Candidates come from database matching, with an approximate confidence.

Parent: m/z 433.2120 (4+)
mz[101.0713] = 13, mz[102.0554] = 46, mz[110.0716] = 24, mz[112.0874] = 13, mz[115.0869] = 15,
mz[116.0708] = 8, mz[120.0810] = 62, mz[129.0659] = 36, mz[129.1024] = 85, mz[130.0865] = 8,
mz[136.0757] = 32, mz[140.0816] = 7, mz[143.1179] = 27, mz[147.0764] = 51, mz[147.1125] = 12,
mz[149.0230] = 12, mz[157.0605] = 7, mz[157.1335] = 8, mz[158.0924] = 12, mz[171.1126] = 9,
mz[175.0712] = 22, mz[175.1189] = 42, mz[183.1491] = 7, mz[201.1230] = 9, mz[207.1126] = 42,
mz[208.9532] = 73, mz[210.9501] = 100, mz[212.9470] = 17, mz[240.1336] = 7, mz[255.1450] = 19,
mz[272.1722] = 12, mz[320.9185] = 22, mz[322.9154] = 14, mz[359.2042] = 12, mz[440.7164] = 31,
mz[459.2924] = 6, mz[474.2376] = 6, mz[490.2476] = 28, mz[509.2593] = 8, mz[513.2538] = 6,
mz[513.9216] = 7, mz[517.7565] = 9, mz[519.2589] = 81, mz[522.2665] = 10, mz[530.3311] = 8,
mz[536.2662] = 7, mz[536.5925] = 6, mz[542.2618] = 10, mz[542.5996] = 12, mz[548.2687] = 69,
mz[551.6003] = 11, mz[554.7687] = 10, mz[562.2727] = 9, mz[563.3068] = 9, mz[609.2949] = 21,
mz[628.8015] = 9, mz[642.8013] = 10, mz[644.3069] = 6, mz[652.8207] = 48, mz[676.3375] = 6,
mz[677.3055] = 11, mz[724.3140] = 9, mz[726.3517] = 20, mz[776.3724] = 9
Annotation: 175.1189 [y1] | 272.1722 [y2] | 359.2042 [y3] | 522.2665 [y4] | 609.2949 [y5] | 440.7164 [y7^2+] | 554.7687 [y9^2+] | 490.2476 [y12^3+] | 519.2589 [y13^3+] | 548.2687 [y14^3+] | 175.0712 [b2] | 158.0924 [y1-17] | 255.1450 [y2-17] | 652.8207 [y11-17^2+] | 726.3517 [y12-17^2+] | 157.0605 [b2-18] | 677.3055 [b12-18^2+] | 147.0764 [a2] | 112.0874 [imm. R-17] | 120.0810 [imm. F] | 136.0757 [imm. Y]
Proposed sequence: SSSFGRIDRDSYSPR
Est. probability: 99%
Modifications: none | Elemental formula: C72H112N24O26 | Theoretical neutral mass: 1728.8180 Da | Explained intensity: 45% | Order not shown by the fragments: F4-R6, I7-D8, R9-D10

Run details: The sample was sourced from Homo sapiens. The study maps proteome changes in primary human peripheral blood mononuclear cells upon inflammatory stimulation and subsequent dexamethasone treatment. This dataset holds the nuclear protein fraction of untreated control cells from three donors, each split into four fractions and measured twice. Sample details: material: peripheral blood mononuclear cells; treatment: untreated control; extract: nuclear proteins; method: Q Exactive LC-MS/MS. The protease used was trypsin. These are HCD spectra.